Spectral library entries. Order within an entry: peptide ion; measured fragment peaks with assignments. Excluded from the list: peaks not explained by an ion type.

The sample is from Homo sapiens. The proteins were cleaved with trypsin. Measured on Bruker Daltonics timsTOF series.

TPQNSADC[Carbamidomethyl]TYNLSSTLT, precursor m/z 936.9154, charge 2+
403.217	243	y(4)-H2O
421.229	381	y(4)
441.206	296	b(4)
490.242	146	y(5)-H2O
508.257	395	y(5)
528.237	131	b(5)
599.276	495	b(6)
621.335	345	y(6)
735.385	342	y(7)
874.339	145	b(8)
927.908	528	precursor-H2O²⁺
928.410	999	precursor-NH3²⁺
975.381	251	b(9)
1138.442	439	b(10)
1365.564	269	b(12)
1522.616	143	b(14)-NH3
Conf.: 99%

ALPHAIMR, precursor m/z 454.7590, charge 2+
207.122	16	internal-PH-CO
235.118	137	internal-PH
282.179	23	b(3)
289.131	63	y(2)-NH3
306.156	33	y(2)
314.172	380	y(5)²⁺
362.697	536	y(6)²⁺
391.243	16	a(4)
402.213	14	y(3)-NH3
419.240	293	b(4)
473.254	18	y(4)-NH3
490.278	973	b(5)
603.354	11	b(6)
610.312	64	y(5)-NH3
627.337	698	y(5)
707.366	98	y(6)-NH3
724.390	999	y(6)
837.473	20	y(7)
Conf.: 99%

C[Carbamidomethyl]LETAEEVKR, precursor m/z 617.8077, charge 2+
246.126	410	a(2)
402.282	61	y(3)
403.163	271	b(3)
486.198	43	b(4)-H2O
486.256	50	internal-EEVK
504.210	63	b(4)
531.318	203	y(4)
537.788	101	y(9)²⁺
575.238	74	b(5)
608.804	68	precursor-H2O²⁺
609.298	143	precursor-NH3²⁺
643.352	49	y(5)-NH3
660.368	303	y(5)
704.301	32	b(6)
731.403	353	y(6)
832.451	487	y(7)
833.323	75	b(7)
943.482	23	y(8)-H2O
944.473	70	y(8)-NH3
961.490	999	y(8)
1074.569	47	y(9)
Conf.: 99%

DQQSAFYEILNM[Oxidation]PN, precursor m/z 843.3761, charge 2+
230.111	489	y(2)
244.091	283	b(2)
306.143	172	internal-SAF
355.126	136	b(3)-NH3
375.171	210	internal-LNM[Oxidation]
377.147	360	y(3)
434.201	212	internal-QSAF
459.183	845	b(4)
491.187	706	y(4)
512.209	627	b(5)-H2O
540.278	206	y(5)-CH4SO
553.260	140	internal-FYEI
587.248	228	y(5)-NH3
604.278	999	y(5)
659.270	158	b(6)-H2O
677.292	423	b(6)
717.356	954	y(6)
846.408	166	y(7)
969.385	245	b(8)
1009.464	317	y(8)
1082.479	548	b(9)
1195.554	675	b(10)
Conf.: 99%